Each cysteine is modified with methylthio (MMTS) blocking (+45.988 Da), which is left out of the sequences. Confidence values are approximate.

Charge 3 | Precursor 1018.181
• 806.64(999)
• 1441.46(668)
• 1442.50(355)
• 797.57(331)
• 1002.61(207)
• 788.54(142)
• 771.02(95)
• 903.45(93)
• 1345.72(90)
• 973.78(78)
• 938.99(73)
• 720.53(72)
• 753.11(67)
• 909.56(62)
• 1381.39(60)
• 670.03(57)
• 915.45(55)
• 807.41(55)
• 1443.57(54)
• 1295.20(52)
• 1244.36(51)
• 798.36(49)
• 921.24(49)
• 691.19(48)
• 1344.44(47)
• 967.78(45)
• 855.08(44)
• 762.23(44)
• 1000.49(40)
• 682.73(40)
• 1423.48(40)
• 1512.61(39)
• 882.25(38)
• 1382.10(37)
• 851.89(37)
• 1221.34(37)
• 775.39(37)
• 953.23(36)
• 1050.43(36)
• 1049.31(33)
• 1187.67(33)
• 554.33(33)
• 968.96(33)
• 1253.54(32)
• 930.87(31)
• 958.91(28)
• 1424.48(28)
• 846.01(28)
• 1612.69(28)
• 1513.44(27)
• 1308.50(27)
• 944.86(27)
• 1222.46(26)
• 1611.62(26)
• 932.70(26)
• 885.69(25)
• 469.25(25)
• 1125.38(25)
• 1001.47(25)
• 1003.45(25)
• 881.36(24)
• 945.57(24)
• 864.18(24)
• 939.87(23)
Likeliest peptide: TEQKRPAAATAAAATTAPPPTPTTANTTAASD - 0.90
Calculated mass: 3051.5109 Da; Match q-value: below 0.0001; Protein: Uncharacterized protein (BEMITA_LOCUS430, A0A9P0G1D4); Location: 509-540; Protein's organism: Bemisia tabaci; Measured neutral mass: 3051.521 Da
Explained peaks: 806.64 b17 2+, 1441.46 y15, 1442.50 y15 isotope, 797.57 b17-H2O 2+, 1002.61 b21 2+, 771.02 b16 2+, 903.45 b19 2+, 1345.72 b28 2+, 1381.39 b29 2+, 1295.20 b27 2+, 855.08 b18 2+, 1512.61 y16, 1187.67 b25 2+, 1513.44 y16 isotope, 469.25 b4-H2O

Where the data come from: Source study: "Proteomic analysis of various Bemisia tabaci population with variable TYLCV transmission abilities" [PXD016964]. This one is from Bemisia tabaci. Conditions of this sample: material: whole adult insects; medium: cotton seedlings. Protease for the digest: trypsin. Note that the instrument was LTQ Orbitrap Velos. The fragment scans are low resolution (about ±0.5 m/z).